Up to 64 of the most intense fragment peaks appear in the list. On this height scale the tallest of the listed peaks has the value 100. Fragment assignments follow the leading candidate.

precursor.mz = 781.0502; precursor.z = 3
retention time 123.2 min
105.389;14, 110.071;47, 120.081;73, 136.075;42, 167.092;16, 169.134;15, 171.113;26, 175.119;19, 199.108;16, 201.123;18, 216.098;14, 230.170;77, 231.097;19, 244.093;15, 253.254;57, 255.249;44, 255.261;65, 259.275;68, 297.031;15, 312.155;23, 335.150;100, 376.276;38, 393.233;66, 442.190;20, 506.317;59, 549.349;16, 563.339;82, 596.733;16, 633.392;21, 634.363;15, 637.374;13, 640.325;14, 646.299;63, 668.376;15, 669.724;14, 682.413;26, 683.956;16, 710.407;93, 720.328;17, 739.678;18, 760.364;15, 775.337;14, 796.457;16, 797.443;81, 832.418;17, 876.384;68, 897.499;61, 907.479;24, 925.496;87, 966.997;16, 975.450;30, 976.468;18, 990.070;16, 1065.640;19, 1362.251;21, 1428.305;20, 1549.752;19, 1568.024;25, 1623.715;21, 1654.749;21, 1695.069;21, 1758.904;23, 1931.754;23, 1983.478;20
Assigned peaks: imm. F = 120.081, imm. Y = 136.075, int. IG = 171.113, y1 = 175.119, int. PT = 199.108, int. VT = 201.123, int. SQ = 216.098, cleaved tag = 230.170, int. TE = 231.097, int. NE = 244.093, int. PVD = 312.155, y2 = 335.150, b1 = 393.233, int. PTNE = 442.190, b2 = 506.317, b3 = 563.339, y5 = 646.299, a4 = 682.413, b4 = 710.407, y6 = 775.337, b5 = 797.443, y7 = 876.384, a6 = 897.499, b6-H2O = 907.479, b6 = 925.496, y8 = 975.450
Match: [TMT6plex]-YIGFSQPTNEVTEPVDC[Carbamidomethyl]R (99%)
Modified residues: a TMT 6/10/11-plex tag on the N-terminus and carbamidomethylation on C17; Elemental formula: C99[13C]4H158N25[15N]O34S; Theoretical neutral mass: 2340.1259 Da; Share of listed intensity explained: 58%; Backbone bonds with an ion: 12 of 17; Source protein: Integrin alpha 8 (MGAL_10B061262, A0A8B6HS10); Species: Mytilus galloprovincialis; Measured neutral mass: 2340.129 Da; Order not fixed by the main ion series: P7-E10, P14-D16

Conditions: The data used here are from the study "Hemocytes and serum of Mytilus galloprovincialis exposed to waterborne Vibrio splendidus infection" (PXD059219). The sample was taken from Mytilus galloprovincialis. Experimental condition: run type: fraction series; material: hemocytes; tmt mix: 5 control and 5 Vibrio splendidus infected pools; fraction: high pH fraction 4. Cleaved with trypsin. These spectra were measured on LTQ Orbitrap Elite.